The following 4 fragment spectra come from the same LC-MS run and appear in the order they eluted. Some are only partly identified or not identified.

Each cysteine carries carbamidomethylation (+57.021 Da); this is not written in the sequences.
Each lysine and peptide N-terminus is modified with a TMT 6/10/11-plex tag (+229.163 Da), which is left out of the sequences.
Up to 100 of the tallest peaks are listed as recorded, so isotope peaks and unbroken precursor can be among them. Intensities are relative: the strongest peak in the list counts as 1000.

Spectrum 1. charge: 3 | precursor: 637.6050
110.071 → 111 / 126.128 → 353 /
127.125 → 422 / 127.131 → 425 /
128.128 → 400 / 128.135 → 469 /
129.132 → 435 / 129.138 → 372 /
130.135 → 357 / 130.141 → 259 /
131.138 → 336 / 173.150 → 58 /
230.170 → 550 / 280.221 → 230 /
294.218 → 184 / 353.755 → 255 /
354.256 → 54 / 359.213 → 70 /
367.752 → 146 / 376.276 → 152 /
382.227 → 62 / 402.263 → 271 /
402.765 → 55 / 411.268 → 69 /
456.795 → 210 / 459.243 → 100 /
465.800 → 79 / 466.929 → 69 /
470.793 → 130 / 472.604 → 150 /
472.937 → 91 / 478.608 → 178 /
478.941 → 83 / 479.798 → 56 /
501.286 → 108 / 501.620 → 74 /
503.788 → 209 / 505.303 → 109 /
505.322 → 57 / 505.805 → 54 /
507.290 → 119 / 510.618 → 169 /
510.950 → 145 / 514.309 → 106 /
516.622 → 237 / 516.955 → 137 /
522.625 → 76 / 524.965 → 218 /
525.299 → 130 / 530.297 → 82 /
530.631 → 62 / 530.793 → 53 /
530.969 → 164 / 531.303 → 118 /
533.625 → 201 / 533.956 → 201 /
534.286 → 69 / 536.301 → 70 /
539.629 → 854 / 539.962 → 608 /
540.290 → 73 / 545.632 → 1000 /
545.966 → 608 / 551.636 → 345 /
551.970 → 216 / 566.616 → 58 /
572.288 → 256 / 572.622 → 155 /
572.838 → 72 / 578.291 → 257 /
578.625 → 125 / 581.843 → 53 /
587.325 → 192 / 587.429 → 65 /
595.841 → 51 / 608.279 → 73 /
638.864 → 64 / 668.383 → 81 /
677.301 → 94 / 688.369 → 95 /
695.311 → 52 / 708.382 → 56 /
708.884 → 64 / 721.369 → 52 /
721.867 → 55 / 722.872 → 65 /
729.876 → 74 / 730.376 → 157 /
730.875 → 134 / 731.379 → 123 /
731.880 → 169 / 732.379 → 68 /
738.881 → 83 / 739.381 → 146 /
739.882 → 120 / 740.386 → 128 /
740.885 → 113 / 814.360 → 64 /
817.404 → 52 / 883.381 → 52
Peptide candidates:
#1 KFS(+79.97)HS(+79.97)YS(+79.97)RNS | 0.25
#2 KFS(+79.97)HSY(+79.97)S(+79.97)RNS | 0.15
The peaks do not settle the modification site.
Neutral mass: 1909.793 Da
Labelled peaks, taking the likeliest candidate: 230.170 [intact tag] | 128.135 [reporter] | 129.132 [reporter] | 127.131 [reporter] | 127.125 [reporter] | 128.128 [reporter] | 129.138 [reporter] | 130.135 [reporter] | 126.128 [reporter] | 131.138 [reporter] | 402.263 [b3-H3PO4++] | 130.141 [reporter] | 294.218 [b1++] | 367.752 [b2++] | 470.793 [b4-H3PO4++] | 110.071 [immonium H] | 608.279 [y5-H3PO4+] | 587.429 [b1+] | 402.765 [b3-H3PO4++ 13C]

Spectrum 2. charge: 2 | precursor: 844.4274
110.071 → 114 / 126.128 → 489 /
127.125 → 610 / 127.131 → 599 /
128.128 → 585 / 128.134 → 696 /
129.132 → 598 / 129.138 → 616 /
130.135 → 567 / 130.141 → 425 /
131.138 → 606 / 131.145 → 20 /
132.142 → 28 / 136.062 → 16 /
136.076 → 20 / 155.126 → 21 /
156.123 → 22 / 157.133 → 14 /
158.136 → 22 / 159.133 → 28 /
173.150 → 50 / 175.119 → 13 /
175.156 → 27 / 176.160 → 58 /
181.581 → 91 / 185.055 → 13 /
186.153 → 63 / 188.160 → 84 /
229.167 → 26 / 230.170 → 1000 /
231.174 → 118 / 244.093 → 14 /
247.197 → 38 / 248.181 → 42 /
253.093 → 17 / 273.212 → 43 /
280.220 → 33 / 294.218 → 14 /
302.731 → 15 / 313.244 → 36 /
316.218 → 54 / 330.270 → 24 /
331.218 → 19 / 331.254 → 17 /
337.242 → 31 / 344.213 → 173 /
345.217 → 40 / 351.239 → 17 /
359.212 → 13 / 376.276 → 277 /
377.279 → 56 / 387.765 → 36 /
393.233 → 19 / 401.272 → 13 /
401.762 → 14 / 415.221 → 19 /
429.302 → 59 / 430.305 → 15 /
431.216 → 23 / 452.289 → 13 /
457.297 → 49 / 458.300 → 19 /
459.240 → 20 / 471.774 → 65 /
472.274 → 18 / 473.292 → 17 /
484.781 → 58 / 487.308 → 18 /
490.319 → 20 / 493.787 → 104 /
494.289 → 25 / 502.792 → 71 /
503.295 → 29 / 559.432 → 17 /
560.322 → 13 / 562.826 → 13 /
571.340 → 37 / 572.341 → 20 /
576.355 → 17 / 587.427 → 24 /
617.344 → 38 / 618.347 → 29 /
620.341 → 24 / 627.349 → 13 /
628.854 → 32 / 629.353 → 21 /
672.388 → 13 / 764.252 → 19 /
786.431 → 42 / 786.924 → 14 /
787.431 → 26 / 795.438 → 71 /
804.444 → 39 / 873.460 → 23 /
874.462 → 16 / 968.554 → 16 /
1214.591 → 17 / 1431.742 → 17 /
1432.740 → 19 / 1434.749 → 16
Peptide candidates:
#1 NINTNSVGS(+79.97)DK at M+1 | 0.95
Chemical formula: C61[13C]8H118N17[15N]2O27P; Explained intensity: 80%; Neutral mass: 1686.840 Da (M+1 peak)
Labelled peaks: 230.170 [intact tag] | 128.134 [reporter] | 129.138 [reporter] | 127.125 [reporter] | 131.138 [reporter] | 127.131 [reporter] | 129.132 [reporter] | 128.128 [reporter] | 130.135 [reporter] | 126.128 [reporter] | 130.141 [reporter] | 376.276 [y1+] | 344.213 [b1+] | 231.174 [intact tag 13C] | 429.302 [a2+] | 377.279 [y1+ 13C] | 316.218 [a1+] | 457.297 [b2+] | 786.431 [b5+] | 345.217 [b1+ 13C] | 617.344 [y4-H3PO4+] | 571.340 [b3+] | 618.347 [y4-H3PO4+ 13C] | 132.142 [reporter 13C] | 787.431 [b5+ 13C] | 873.460 [b6+] | 572.341 [b3+ 13C] | 131.145 [reporter] | 458.300 [b2+ 13C] | 473.292 [y2-H2O+] | 874.462 [b6+ 13C] | 430.305 [a2+ 13C] | 672.388 [b4+] | 560.322 [y3-H3PO4+]

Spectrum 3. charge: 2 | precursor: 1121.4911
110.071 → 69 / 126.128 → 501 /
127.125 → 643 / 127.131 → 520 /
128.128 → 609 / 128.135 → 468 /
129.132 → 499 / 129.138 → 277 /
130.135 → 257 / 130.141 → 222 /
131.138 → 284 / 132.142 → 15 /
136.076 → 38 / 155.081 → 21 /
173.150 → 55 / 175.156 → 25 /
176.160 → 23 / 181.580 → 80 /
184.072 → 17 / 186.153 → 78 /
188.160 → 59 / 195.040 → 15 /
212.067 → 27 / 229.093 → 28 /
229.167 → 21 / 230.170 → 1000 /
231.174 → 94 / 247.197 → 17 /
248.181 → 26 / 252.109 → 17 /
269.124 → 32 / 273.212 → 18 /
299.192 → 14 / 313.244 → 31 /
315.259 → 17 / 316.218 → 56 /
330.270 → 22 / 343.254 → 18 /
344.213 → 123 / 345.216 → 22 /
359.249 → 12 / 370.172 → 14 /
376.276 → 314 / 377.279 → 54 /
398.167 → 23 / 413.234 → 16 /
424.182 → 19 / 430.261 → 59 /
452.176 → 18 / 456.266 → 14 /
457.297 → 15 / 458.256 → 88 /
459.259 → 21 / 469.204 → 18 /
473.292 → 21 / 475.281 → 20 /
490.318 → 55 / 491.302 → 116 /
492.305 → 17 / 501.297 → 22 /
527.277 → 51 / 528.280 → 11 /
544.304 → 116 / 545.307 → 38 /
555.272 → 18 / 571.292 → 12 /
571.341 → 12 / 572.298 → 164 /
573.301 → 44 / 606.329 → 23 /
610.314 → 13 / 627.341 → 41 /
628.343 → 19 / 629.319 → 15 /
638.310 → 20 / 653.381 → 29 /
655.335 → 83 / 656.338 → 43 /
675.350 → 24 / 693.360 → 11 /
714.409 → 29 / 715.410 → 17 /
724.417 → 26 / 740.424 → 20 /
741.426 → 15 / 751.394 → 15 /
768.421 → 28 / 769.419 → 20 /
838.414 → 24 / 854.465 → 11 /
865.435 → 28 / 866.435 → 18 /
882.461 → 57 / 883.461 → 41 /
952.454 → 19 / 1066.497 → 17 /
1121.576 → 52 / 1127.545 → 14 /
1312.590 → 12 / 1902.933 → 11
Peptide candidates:
#1 NNNMINM(+15.99)NNYS(+79.97)DDK at M+1 | 0.85
Chemical formula: C82[13C]8H144N23[15N]2O35PS2; Explained intensity: 80%; Neutral mass: 2240.968 Da (M+1 peak)
Labelled peaks: 230.170 [intact tag] | 127.125 [reporter] | 128.128 [reporter] | 127.131 [reporter] | 126.128 [reporter] | 129.132 [reporter] | 128.135 [reporter] | 376.276 [y1+] | 131.138 [reporter] | 129.138 [reporter] | 130.135 [reporter] | 130.141 [reporter] | 572.298 [b3+] | 344.213 [b1+] | 491.302 [y2+] | 544.304 [a3+] | 231.174 [intact tag 13C] | 458.256 [b2+] | 430.261 [a2+] | 316.218 [a1+] | 377.279 [y1+ 13C] | 573.301 [b3+ 13C] | 136.076 [immonium Y] | 545.307 [a3+ 13C] | 675.350 [y4-H3PO4+] | 838.414 [y5-H3PO4+] | 606.329 [y3+] | 345.216 [b1+ 13C] | 473.292 [y2-H2O+] | 459.259 [b2+ 13C] | 952.454 [y6-H3PO4+] | 555.272 [b3-NH3+] | 492.305 [y2+ 13C] | 1066.497 [y7-H3PO4+] | 132.142 [reporter 13C] | 1127.545 [b8-CH4SO+] | 359.249 [y1-NH3+]

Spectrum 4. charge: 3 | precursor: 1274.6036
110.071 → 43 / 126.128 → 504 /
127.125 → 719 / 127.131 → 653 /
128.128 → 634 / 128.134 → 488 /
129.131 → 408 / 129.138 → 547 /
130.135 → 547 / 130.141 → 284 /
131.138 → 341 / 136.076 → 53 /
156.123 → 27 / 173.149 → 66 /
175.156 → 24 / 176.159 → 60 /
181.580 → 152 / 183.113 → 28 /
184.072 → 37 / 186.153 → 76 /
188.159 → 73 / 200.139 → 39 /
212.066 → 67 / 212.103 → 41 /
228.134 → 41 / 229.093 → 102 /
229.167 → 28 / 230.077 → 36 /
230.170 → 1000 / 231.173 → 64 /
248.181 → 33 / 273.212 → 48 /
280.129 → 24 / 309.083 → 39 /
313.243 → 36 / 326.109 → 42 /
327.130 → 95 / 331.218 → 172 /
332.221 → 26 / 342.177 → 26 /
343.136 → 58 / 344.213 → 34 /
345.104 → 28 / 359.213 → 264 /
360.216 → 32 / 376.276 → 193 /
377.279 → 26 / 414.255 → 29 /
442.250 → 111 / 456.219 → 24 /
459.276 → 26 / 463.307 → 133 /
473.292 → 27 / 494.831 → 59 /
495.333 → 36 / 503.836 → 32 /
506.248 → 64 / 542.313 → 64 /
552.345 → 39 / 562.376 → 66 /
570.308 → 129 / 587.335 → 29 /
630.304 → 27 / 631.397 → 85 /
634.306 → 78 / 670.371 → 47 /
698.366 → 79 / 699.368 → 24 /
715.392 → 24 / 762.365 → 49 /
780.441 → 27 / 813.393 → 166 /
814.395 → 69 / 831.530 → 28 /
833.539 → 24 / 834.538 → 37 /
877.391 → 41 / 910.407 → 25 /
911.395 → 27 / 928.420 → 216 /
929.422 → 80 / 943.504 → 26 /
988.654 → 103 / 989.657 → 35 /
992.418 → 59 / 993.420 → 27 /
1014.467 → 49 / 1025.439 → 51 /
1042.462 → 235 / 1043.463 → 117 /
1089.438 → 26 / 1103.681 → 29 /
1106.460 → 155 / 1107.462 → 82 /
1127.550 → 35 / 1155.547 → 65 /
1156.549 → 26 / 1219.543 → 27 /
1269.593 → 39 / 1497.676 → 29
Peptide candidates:
#1 EM(+15.99)QQDDNINNNIYPNDLNNDDKS(+79.97)VSK at M+1 | 0.99
Chemical formula: C147[13C]12H254N40[15N]3O61PS; Explained intensity: 85%; Neutral mass: 3820.789 Da (M+1 peak)
Labelled peaks: 230.170 [intact tag] | 127.125 [reporter] | 127.131 [reporter] | 128.128 [reporter] | 130.135 [reporter] | 129.138 [reporter] | 126.128 [reporter] | 128.134 [reporter] | 129.131 [reporter] | 131.138 [reporter] | 130.141 [reporter] | 359.213 [b1+] | 1042.462 [b7-CH4SO+] | 928.420 [b6-CH4SO+] | 376.276 [y1+] | 331.218 [a1+] | 813.393 [b5-CH4SO+] | 1106.460 [b7+] | 463.307 [y2+] | 570.308 [b3-CH4SO+] | 1043.463 [b7-CH4SO+ 13C] | 442.250 [b2-CH4SO+] | 988.654 [y5-H3PO4+] | 327.130 [internal PND] | 631.397 [y4-H3PO4+] | 1107.462 [b7+ 13C] | 929.422 [b6-CH4SO+ 13C] | 698.366 [b4-CH4SO+] | 634.306 [b3+] | 814.395 [b5-CH4SO+ 13C] | 562.376 [y3+] | 1155.547 [b8-CH4SO+] | 231.173 [intact tag 13C] | 506.248 [b2+] | 992.418 [b6+] | 494.831 [y5-H3PO4++] | 343.136 [internal NNN] | 136.076 [immonium Y] | 762.365 [b4+] | 877.391 [b5+] | 1269.593 [b9-CH4SO+] | 552.345 [y6-H3PO4++] | 495.333 [y5-H3PO4++ 13C] | 989.657 [y5-H3PO4+ 13C] | 360.216 [b1+ 13C] | 1497.676 [b11-CH4SO+] | 1103.681 [y6-H3PO4+] | 345.104 [internal DDN] | 780.441 [y10-H3PO4++] | 993.420 [b6+ 13C] | 1219.543 [b8+] | 1089.438 [b7-NH3+] | 377.279 [y1+ 13C] | 943.504 [y13-H3PO4++] | 342.177 [internal NIN] | 1156.549 [b8-CH4SO+ 13C] | 332.221 [a1+ 13C] | 456.219 [internal NINN] | 699.368 [b4-CH4SO+ 13C]

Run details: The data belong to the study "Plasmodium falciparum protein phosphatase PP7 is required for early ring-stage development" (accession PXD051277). Sample source (organism): Plasmodium falciparum 3D7. Sample conditions: strain: 3D7 DiCre PP7-HA:loxP; material: schizonts (saponin-lysed parasite pellet); medium: RPMI 1640 with Albumax II in human erythrocytes; extract: SMOAC phosphopeptide enrichment, basic reversed-phase fractionation; tmt channels: vehicle (DMSO) vs rapamycin-induced PP7 disruption, 5 each; fraction: fraction 4. The digesting enzyme was trypsin. MS/MS on Orbitrap Eclipse, fragmentation by HCD.